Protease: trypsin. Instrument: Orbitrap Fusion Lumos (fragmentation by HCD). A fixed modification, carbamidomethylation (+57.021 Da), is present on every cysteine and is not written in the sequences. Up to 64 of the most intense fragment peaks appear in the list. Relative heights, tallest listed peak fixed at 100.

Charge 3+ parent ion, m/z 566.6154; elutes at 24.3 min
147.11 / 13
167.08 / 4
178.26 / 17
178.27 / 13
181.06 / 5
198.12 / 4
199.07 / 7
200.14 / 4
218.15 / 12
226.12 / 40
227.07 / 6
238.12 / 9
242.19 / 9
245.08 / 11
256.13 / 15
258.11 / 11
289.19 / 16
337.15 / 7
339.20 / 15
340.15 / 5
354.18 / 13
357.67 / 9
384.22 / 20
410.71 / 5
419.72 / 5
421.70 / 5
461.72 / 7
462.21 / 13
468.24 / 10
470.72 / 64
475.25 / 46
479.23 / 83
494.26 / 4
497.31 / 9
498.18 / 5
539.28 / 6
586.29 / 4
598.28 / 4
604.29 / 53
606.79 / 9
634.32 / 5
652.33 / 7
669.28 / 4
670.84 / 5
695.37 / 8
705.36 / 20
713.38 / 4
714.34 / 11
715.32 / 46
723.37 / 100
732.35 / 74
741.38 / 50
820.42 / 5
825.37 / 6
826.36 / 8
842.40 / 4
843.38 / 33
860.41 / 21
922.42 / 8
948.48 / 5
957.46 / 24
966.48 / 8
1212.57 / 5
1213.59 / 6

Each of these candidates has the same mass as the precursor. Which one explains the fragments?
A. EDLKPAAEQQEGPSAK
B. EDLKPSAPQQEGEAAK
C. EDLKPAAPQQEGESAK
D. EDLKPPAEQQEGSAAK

Option B, EDLKPSAPQQEGEAAK.

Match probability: 0.99
Peak identities: 147.11 y1, 218.15 y2, 289.19 y3, 475.25 y5, 604.29 y6, 732.35 y7, 860.41 y8, 957.46 y9, 479.23 y9^2, 1212.57 y12, 606.79 y12^2, 670.84 y13^2, 245.08 b2, 741.38 b7, 419.72 b8^2, 966.48 b9, 200.14 y2-H2O, 586.29 y6-H2O, 714.34 y7-H2O, 715.32 y7-NH3, 357.67 y7-H2O^2, 842.40 y8-H2O, 843.38 y8-NH3, 421.70 y8-H2O^2, 470.72 y9-NH3^2, 598.28 y12-NH3^2, 227.07 b2-H2O, 340.15 b3-H2O, 468.24 b4-H2O, 652.33 b6-H2O, 723.37 b7-H2O, 820.42 b8-H2O, 410.71 b8-H2O^2, 948.48 b9-H2O, 713.38 a7, 198.12 PQ-CO internal, 226.12 PQ internal, 238.12 PSA-H2O internal, 242.19 LK internal, 256.13 PSA internal, 258.11 QE internal, 354.18 PQQ internal, 384.22 KPSA internal, 669.28 PQQEGE internal